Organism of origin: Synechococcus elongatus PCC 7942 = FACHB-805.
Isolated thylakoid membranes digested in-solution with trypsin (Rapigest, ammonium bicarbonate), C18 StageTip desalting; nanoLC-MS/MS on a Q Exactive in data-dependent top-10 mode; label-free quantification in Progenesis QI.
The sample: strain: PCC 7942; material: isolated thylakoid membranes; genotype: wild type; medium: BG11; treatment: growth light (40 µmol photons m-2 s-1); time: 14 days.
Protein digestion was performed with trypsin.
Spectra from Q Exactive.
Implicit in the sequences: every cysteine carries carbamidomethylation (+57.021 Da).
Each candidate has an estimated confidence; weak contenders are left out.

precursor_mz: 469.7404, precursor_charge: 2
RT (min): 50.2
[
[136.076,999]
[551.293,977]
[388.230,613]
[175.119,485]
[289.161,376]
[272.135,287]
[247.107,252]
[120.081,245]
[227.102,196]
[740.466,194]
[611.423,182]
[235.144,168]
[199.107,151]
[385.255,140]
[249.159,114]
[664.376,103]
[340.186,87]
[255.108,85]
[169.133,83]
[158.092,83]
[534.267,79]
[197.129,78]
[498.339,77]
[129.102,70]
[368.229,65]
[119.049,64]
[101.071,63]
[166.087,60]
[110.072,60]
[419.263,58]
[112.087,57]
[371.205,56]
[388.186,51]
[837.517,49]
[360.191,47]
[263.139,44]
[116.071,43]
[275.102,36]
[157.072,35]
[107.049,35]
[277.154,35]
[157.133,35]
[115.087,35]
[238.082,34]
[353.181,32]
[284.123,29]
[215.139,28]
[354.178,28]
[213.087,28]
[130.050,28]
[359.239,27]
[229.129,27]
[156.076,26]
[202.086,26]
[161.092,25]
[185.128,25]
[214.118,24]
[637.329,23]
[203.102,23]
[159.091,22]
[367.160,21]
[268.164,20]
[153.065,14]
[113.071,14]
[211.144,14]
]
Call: (-17.03)-QYIYVNR (confidence 0.99)
Modifications: cyclisation to pyroglutamate on the N-terminus
Formula: C44H63N11O12
Calculated mass: 937.4658 Da
Precursor error: +0.5 ppm
Explained intensity: 65%
Bonds covered: 5 of 6
Precursor neutral mass: 937.466 Da
Residues whose order the peaks leave open: Q1-Y2
Fragment ions: 136.076 is imm. Y, 551.293 is y_4, 388.230 is y_3, 175.119 is y_1, 289.161 is y_2, 272.135 is y_2-NH3, 247.107 is a_2, 235.144 is int. YV-CO, 249.159 is int. YI-CO, 664.376 is y_5, 158.092 is y_1-NH3, 534.267 is y_4-NH3, 101.071 is imm. Q, 112.087 is imm. R-NH3, 371.205 is y_3-NH3, 388.186 is b_3, 360.191 is a_3, 263.139 is int. YV, 275.102 is b_2, 277.154 is int. YI, 214.118 is int. VN